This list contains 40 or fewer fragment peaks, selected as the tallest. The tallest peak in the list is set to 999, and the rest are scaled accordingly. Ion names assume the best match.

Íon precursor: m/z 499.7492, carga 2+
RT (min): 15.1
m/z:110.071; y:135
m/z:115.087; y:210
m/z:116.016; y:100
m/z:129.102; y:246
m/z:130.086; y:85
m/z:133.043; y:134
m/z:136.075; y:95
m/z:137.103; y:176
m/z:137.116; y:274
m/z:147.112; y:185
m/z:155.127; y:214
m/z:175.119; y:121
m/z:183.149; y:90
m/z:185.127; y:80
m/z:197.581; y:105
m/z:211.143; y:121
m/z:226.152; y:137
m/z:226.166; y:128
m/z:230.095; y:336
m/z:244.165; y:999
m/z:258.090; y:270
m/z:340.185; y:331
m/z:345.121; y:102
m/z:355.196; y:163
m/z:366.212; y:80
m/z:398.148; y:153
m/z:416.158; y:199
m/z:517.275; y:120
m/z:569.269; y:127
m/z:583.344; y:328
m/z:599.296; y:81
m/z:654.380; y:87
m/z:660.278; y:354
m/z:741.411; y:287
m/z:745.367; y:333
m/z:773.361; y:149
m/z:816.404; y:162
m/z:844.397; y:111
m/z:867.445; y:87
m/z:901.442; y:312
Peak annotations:
147.112  y1 +K
244.165  y2 +P
583.344  y5 +PLE
654.380  y6 +A
741.411  y7 +S
901.442  y8 +C(cam)
258.090  b2 +PC(cam)
345.121  b3 +S
416.158  b4 +A
129.102  y1-H2O
130.086  y1-NH3
226.152  y2-H2O
355.196  y3-H2O
398.148  b4-H2O
230.095  a2
183.149  int. PL-CO
211.143  int. PL
340.185  int. PLE
133.043  Imm-C(cam)
Shortlist: {"PC(cam)SAPLEPK": "secure"}
PTMs: carbamidomethylation on C2
Formula: C43H71N11O14S
Calculated monoisotopic mass: 997.4903 Da
Intensity explained: 58%
Protein: Mediator of DNA damage checkpoint protein 1 (MDC1, Q14676)
Species: Homo sapiens
Neutral mass: 997.484 Da
Order not fixed by the main ion series: P5-E7

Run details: The specimen is from Homo sapiens. Sample details: strain: HEK293; material: cells; extract: total proteome; method: SILAC labelling; fraction: 01. Cleaved with trypsin. Method used for fragmentation: HCD.